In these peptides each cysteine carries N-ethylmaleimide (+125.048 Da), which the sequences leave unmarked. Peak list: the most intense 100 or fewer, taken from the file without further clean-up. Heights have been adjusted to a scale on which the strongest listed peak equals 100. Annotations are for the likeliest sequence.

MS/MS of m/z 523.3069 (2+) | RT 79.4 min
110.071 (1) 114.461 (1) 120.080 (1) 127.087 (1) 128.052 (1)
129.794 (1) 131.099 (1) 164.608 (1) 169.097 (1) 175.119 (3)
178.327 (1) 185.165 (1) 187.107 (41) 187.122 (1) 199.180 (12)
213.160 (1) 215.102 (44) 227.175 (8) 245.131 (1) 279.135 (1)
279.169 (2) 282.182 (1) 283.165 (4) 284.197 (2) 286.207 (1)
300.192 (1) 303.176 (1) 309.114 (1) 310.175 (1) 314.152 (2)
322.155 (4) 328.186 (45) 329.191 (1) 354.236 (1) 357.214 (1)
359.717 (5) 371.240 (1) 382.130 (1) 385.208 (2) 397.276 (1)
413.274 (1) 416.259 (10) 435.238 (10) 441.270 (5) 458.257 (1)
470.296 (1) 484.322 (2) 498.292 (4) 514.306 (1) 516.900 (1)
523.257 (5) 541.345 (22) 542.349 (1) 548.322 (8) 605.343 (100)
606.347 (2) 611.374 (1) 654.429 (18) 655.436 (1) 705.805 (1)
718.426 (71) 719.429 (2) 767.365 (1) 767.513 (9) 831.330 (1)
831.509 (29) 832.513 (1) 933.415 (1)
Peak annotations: 175.119 y1 +R, 322.155 y2 +M[Oxidation], 435.238 y3 +L, 548.322 y4 +L, 605.343 y5 +G, 303.176 y5 2+, 718.426 y6 +L, 359.717 y6 2+, 831.509 y7 +I, 416.259 y7 2+, 215.102 b2 +DV, 328.186 b3 +I, 441.270 b4 +L, 498.292 b5 +G, 611.374 b6 +L, 371.240 y3-CH4SO, 484.322 y4-CH4SO, 541.345 y5-CH4SO, 654.429 y6-CH4SO, 767.513 y7-CH4SO, 310.175 b3-H2O, 187.107 a2, 300.192 a3, 413.274 a4, 470.296 a5, 514.306 prec-H2O 2+, 185.165 int(VI-CO), 199.180 int(IL-CO), 213.160 int(VI), 227.175 int(IL), 284.197 int(ILG), 329.191 b3 13C, 542.349 y5-CH4SO 13C, 606.347 y5 13C, 655.436 y6-CH4SO 13C, 719.429 y6 13C, 832.513 y7 13C
Leading candidate: DVILGLLM[Oxidation]R
Estimated probability: 99%
Modified residues: oxidation on M8; Calculated mass: 1044.6002 Da; Precursor error: -0.9 ppm; Intensity explained: 94%; Protein: Putative chloride channel protein k (FGENESH: predicted gene_7.152, A0A0K3CL26); Position in protein: 87-95; Taxon: Rhodotorula toruloides; Stretches of unproven order: D1-V2

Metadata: The study's record names Yarrowia lipolytica and Rhodotorula toruloides. Sample details: strain: IFO0880; material: cells; method: label-free data-dependent acquisition, Orbitrap Fusion Lumos. Proteolysis: trypsin. Method used for fragmentation: HCD.